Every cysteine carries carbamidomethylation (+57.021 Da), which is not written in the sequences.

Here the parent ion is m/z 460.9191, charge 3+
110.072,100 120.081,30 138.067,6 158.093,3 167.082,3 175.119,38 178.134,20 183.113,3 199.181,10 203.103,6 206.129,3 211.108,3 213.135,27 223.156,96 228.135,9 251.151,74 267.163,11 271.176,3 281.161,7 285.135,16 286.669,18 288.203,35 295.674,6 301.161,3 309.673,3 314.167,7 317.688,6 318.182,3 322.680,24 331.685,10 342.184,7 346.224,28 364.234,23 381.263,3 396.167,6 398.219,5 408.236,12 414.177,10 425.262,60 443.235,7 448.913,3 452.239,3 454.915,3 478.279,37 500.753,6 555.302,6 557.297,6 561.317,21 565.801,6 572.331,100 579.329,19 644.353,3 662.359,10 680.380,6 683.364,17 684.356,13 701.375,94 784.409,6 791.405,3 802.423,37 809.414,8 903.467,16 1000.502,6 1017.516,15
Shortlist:
* HILNTTEFHLR, 99%
PTMs: none
Formula: C62H97N19O17
Monoisotopic mass: 1379.7310 Da
Intensity explained: 87%
Bonds covered: 9 of 10
Source protein: WD repeat-containing protein WRAP73 (WRAP73, Q9P2S5)
Organism: Homo sapiens
Precursor neutral mass: 1379.735 Da
Order taken from the database: H1-I2
Annotated peaks:
110.072,100[immonium H] 120.081,30[immonium F] 138.067,6[?] 158.093,3[y(1)-NH3] 167.082,3[?] 175.119,38[y(1)] 178.134,20[?] 183.113,3[?] 199.181,10[?] 203.103,6[int(TT)] 206.129,3[?] 211.108,3[?] 213.135,27[y(3)(2+)] 223.156,96[a(2)] 228.135,9[int(LN)] 251.151,74[b(2)] 267.163,11[?] 271.176,3[y(2)-NH3] 281.161,7[b(5)-H2O(2+)] 285.135,16[int(FH)] 286.669,18[y(4)(2+)] 288.203,35[y(2)] 295.674,6[?] 301.161,3[?] 309.673,3[?] 314.167,7[?] 317.688,6[?] 318.182,3[?] 322.680,24[?] 331.685,10[b(6)-H2O(2+)] 342.184,7[y(5)-H2O(2+)] 346.224,28[b(3)-H2O] 364.234,23[b(3)] 381.263,3[?] 396.167,6[int(EFH-H2O)] 398.219,5[int(FHL)] 408.236,12[y(3)-NH3] 414.177,10[int(EFH)] 425.262,60[y(3)] 443.235,7[y(7)-H2O(2+)] 448.913,3[?] 452.239,3[y(7)(2+)] 454.915,3[p-H2O(3+)] 478.279,37[b(4)] 500.753,6[?] 555.302,6[y(4)-NH3] 557.297,6[?] 561.317,21[b(5)-H2O] 565.801,6[y(9)(2+)] 572.331,100[y(4)] 579.329,19[b(5)] 644.353,3[?] 662.359,10[b(6)-H2O] 680.380,6[b(6)] 683.364,17[y(5)-H2O] 684.356,13[?] 701.375,94[y(5)] 784.409,6[y(6)-H2O] 791.405,3[b(7)-H2O] 802.423,37[y(6)] 809.414,8[b(7)] 903.467,16[y(7)] 1000.502,6[?] 1017.516,15[y(8)]

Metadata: Sample: Homo sapiens. Protein cleavage by trypsin. Frag. method: HCD.